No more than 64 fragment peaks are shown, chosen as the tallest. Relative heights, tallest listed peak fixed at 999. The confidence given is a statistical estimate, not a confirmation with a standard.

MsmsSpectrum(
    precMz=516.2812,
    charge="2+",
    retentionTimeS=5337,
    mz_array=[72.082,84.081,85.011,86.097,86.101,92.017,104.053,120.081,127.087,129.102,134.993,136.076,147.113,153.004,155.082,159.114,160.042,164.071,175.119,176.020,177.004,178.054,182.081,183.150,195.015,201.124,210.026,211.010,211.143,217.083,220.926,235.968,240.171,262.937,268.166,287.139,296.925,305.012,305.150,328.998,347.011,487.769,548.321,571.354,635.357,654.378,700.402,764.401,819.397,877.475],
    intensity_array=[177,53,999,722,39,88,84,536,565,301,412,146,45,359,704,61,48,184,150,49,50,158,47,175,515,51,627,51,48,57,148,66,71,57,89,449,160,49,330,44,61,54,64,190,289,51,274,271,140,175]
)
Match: GPLESLM(ox)IR (prob. 99%)
Theoretical neutral mass: 1030.5481 Da; Measured neutral mass: 1030.548 Da
Fragment annotation: Imm-L/I (86.097), Imm-M (104.053), a2 (127.087), b2 (155.082), y1 (175.119), a3 (240.171), b3 (268.166), y8(2+) (487.769), y4 (548.321), y5-CH4SO (571.354), y5 (635.357), y6-CH4SO (700.402), y6 (764.401), y7 (877.475)

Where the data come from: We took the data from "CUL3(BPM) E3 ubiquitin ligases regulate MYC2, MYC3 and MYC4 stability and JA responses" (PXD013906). Species sampled: Arabidopsis thaliana. The sample: material: seedlings; genotype: 35S:GFP-BPM6 overexpression; extract: co-immunoprecipitation. Digestion was done with trypsin. The data come from Q Exactive.